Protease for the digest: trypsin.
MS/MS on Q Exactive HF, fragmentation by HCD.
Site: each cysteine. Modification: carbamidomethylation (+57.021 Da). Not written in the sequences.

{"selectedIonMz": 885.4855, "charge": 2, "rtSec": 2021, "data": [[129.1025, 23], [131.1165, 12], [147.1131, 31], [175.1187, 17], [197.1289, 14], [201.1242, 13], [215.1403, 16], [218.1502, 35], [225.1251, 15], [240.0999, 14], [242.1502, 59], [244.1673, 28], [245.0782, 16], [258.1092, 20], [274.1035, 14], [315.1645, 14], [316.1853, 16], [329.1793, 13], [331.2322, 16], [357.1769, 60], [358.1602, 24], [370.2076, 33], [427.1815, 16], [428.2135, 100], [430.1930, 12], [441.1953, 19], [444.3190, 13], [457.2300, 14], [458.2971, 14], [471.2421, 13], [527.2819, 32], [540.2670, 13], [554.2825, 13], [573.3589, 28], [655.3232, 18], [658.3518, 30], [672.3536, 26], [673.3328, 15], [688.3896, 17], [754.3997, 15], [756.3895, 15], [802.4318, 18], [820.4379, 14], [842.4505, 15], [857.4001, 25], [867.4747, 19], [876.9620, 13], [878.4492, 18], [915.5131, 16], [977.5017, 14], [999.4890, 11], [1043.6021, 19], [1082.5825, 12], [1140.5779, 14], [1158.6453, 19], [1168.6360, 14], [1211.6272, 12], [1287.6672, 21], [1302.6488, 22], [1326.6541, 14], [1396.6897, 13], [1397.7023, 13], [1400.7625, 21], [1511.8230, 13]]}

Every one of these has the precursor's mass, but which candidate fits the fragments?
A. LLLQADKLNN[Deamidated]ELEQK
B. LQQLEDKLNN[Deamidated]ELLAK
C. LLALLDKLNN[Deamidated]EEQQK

Option B.

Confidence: 99%
Fragment matches: 129.1025 is y1-H2O | 147.1131 is y1 | 201.1242 is y2-NH3 | 218.1502 is y2 | 225.1251 is b2-NH3 | 242.1502 is b2 | 331.2322 is y3 | 358.1602 is int LED | 370.2076 is b3 | 444.3190 is y4 | 471.2421 is int N[Deamidated]ELL | 573.3589 is y5 | 655.3232 is b11-NH3(2+) | 688.3896 is y6 | 802.4318 is y7 | 820.4379 is y14-NH3(2+) | 876.9620 is precursor-NH3(2+) | 915.5131 is y8 | 1043.6021 is y9 | 1082.5825 is b9 | 1158.6453 is y10 | 1287.6672 is y11 | 1326.6541 is b11 | 1400.7625 is y12